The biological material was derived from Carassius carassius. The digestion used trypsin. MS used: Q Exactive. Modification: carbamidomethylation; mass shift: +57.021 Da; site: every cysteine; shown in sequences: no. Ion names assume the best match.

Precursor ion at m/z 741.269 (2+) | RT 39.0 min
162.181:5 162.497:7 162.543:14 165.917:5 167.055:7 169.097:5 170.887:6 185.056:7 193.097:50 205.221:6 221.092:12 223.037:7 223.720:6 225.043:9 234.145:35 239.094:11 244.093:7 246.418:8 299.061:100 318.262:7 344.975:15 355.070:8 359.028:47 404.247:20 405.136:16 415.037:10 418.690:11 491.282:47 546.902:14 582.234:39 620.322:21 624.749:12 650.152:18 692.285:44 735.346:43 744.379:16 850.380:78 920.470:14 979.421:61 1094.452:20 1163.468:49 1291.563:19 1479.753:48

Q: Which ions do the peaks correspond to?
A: 850.38 (y8) | 979.42 (y9) | 193.10 (a2) | 1163.47 (y11-H3PO4) | 491.28 (y5) | 692.29 (parent-H3PO4++) | 735.35 (y7) | 582.23 (y11-H3PO4++) | 234.15 (y2) | 620.32 (y6) | 1094.45 (y10) | 404.25 (y4) | 405.14 (b4-H3PO4) | 221.09 (b2)

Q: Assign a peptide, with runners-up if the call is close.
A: GYS[+79.9663]DEDDESGLSK, probability 0.99

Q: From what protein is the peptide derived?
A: Splicing factor 3B subunit 2-like (LOC113105415, A0A6P6PMG0, Carassius auratus), residues 271 to 283; number of other genes with the same peptide: 1.